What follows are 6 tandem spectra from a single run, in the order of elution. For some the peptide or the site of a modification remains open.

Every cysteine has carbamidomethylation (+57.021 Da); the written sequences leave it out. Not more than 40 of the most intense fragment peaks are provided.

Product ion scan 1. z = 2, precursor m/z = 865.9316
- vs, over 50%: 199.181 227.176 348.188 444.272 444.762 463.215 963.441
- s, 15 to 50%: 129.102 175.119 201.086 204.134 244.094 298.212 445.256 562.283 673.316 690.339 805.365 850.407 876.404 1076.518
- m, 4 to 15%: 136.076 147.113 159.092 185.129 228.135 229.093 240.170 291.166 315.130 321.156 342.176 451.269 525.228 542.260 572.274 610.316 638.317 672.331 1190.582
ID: LLAENNLSADQVDGSGK
Confidence: near certain
Modifications: none; Monoisotopic mass: 1729.8483 Da
Peak identities: a2 (199.181), b2 (227.176), y10 (963.441), y4 (348.188), y5 (463.215), y9 (876.404), b3 (298.212), y1-H2O (129.102), y8 (805.365), y2 (204.134), EN internal (244.094), y6 (562.283), y11 (1076.518), AE internal (201.086), y7 (690.339), y7-NH3 (673.316), NN internal (229.093), b6-NH3 (638.317), NNL internal (342.176), y1 (147.113), y3 (291.166), AEN internal (315.130), LA internal (185.129), NL internal (228.135), y7-H2O (672.331)

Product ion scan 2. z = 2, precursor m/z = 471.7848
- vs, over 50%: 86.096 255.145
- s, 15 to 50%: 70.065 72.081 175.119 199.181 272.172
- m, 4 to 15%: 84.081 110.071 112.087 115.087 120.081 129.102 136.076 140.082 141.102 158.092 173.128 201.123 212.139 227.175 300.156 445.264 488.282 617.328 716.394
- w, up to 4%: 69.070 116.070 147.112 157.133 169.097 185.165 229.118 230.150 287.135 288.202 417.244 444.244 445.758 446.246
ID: LIVEAIER
Confidence: near certain
Modifications: none; Monoisotopic mass: 941.5546 Da
Peak identities: immonium L/I (86.096), a2 (199.181), y1 (175.119), immonium V (72.081), b2 (227.175), y6 (716.394), y4 (488.282), VE-CO internal (201.123), y1-NH3 (158.092), y5 (617.328), immonium R-NH3 (112.087), VEA internal (300.156), VE internal (229.118), y2-NH3 (287.135), y3 (417.244)

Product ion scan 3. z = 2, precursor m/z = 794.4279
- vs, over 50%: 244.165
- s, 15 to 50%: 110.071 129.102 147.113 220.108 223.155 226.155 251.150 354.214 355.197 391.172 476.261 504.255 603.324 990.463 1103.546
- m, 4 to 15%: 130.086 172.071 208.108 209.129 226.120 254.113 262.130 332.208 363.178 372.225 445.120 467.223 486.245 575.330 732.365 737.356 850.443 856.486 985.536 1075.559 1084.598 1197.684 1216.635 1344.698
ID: [Gln->pyro-Glu]-QHAALVEERVLDPK
Confidence: toss-up
Close rivals: [Gln->pyro-Glu]-QHAAVLEERVLDPK, long shot
Two adjacent residues could be the other way round.
Peak identities for the first candidate: y2 (244.165), b4 (391.172), a5 (476.261), y1-H2O (129.102), b5 (504.255), y1 (147.113), immonium H (110.071), y2-H2O (226.155), b6 (603.324), y1-NH3 (130.086), y9 (1084.598), y8 (985.536), b7 (732.365), y10 (1197.684), y7 (856.486), b12 (1344.698), a6 (575.330), a4 (363.178), b5-H2O (486.245)

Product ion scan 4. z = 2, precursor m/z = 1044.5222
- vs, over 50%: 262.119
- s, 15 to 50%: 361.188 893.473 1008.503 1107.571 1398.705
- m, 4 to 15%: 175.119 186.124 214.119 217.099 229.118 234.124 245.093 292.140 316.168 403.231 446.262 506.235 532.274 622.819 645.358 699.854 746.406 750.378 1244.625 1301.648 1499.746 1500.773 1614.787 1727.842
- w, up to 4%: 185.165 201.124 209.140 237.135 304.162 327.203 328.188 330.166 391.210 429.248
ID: FNVIDTPGHVDFTIEVER
Confidence: near certain
Modifications: none; Monoisotopic mass: 2087.0324 Da
Peak identities: b2 (262.119), y12 (1398.705), b3 (361.188), y7 (893.473), y8 (1008.503), y9 (1107.571), y1 (175.119), y14 (1614.787), y12++ (699.854), b2-NH3 (245.093), y3 (403.231), y13 (1499.746), y11 (1301.648), y6 (746.406), y10 (1244.625), PGH internal (292.140), y4 (532.274), y10++ (622.819), y13++ (750.378), NV internal (214.119), y5 (645.358), a2 (234.124), NV-CO internal (186.124), PGHVD internal (506.235), ID internal (229.118), VID internal (328.188), y2 (304.162), HV internal (237.135), PGHV internal (391.210), ID-CO internal (201.124), IDT internal (330.166), HV-CO internal (209.140), NVI internal (327.203)

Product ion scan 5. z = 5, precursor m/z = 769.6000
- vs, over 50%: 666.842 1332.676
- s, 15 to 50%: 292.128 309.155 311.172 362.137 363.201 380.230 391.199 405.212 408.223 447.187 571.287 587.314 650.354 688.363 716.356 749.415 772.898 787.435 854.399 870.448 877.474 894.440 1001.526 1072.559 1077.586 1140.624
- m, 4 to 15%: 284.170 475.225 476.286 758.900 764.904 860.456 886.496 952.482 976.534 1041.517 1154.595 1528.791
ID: VGAYLFVDMAHVAGLVAAGVYPNPVPYADVVTTTTHK
Confidence: very likely
Modifications: none; Monoisotopic mass: 3842.9706 Da
Peak identities: y12 (1332.676), y12++ (666.842), y6 (688.363), PNPV internal (408.223), PNP internal (309.155), y7 (787.435), b14++ (716.356), a4 (363.201), b4 (391.199), PYAD internal (447.187), y5 (587.314), b15++ (772.898), GAY internal (292.128), y10 (1072.559), NPV internal (311.172), GAYL internal (405.212), y16++ (870.448), y9 (1001.526), y14++ (764.904), y8 (886.496), y14 (1528.791), y2 (284.170)

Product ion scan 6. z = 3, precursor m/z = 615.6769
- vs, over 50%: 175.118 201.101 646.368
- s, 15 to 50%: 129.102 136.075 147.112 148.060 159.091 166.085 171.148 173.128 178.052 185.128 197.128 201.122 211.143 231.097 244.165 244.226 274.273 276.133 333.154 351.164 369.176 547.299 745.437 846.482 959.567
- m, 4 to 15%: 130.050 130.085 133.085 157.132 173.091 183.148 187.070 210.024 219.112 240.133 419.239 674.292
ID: EGVTATDLVLTVVQMLR
Confidence: near certain
Modifications: none; Monoisotopic mass: 1844.0077 Da
Peak identities: y5 (646.368), y1 (175.118), y7 (846.482), y6 (745.437), y4 (547.299), y8 (959.567), b4-H2O (369.176), b2 (187.070), y3 (419.239), b7 (674.292)

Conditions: Protein cleavage by trypsin. The spectra come from Q Exactive, and fragmentation was by HCD.